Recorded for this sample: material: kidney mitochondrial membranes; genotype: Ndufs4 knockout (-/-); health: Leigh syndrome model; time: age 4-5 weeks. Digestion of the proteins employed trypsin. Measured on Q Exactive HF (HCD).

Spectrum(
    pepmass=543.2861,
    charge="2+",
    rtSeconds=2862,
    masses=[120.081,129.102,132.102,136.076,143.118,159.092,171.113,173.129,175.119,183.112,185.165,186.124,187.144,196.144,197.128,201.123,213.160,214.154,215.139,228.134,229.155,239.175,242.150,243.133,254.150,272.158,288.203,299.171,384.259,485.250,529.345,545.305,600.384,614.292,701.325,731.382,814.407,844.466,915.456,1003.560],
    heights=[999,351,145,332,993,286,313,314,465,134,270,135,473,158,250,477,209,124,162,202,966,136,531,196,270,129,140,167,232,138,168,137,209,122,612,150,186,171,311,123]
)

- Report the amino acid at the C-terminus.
  It is arginine (R).

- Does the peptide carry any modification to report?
  No reportable modification.

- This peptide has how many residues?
  It contains 9 residues.

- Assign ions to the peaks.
  120.081 (F immonium), 136.076 (Y immonium), 143.118 (a2), 171.113 (b2), 173.129 (int. LS-CO), 175.119 (y1), 183.112 (int. LS-H2O), 187.144 (int. IT-CO), 197.128 (int. IT-H2O), 201.123 (int. LS), 215.139 (int. IT), 254.150 (b3-H2O), 272.158 (b3), 485.250 (y3), 614.292 (y4), 701.325 (y5), 814.407 (y6), 915.456 (y7)

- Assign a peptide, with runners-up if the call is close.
  GITLSEYFR (prob. 0.99)

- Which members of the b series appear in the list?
  b2 and b3.

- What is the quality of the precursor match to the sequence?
  Expected m/z 543.2849; deviation +2.2 ppm.